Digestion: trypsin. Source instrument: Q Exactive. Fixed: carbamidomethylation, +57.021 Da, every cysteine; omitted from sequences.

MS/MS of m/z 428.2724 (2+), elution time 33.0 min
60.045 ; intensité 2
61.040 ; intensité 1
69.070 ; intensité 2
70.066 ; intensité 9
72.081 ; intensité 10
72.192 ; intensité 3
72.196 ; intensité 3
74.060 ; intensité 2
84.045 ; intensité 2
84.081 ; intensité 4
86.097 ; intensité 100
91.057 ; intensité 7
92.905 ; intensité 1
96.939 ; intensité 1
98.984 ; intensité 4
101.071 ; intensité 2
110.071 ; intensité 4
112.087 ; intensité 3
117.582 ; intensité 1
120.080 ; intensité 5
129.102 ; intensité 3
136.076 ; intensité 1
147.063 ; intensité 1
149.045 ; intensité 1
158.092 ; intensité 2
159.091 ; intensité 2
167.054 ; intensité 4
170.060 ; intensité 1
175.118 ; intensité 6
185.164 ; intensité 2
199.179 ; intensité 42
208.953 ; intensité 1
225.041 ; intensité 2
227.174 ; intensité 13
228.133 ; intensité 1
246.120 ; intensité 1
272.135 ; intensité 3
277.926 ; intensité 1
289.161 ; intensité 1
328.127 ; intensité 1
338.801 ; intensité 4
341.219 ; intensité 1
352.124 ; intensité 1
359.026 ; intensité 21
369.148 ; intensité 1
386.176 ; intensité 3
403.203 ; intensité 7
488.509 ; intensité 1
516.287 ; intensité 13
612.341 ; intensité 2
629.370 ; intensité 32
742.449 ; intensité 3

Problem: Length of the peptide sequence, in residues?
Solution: Its length is 7 residues.

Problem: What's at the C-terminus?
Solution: It is arginine (R).

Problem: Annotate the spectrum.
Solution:
175.118: y1 +R
289.161: y2 +N
403.203: y3 +N
516.287: y4 +L
629.370: y5 +I
742.449: y6 +I
227.174: b2 +II
158.092: y1-NH3
272.135: y2-NH3
386.176: y3-NH3
612.341: y5-NH3
199.179: a2
228.133: LN internal
341.219: ILN internal
86.097: immonium L/I
112.087: immonium R-NH3

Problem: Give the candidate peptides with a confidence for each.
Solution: {"IIILNNR": "confident"}

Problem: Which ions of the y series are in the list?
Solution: y1, y2, y3, y4, y5 and y6.

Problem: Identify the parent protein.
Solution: Acetolactate synthase (ilvI, A0A0K2G8J7), residues 469 to 475.

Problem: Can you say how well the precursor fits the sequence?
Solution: Using the theoretical m/z of 428.2742, one obtains an error of -4.1 ppm.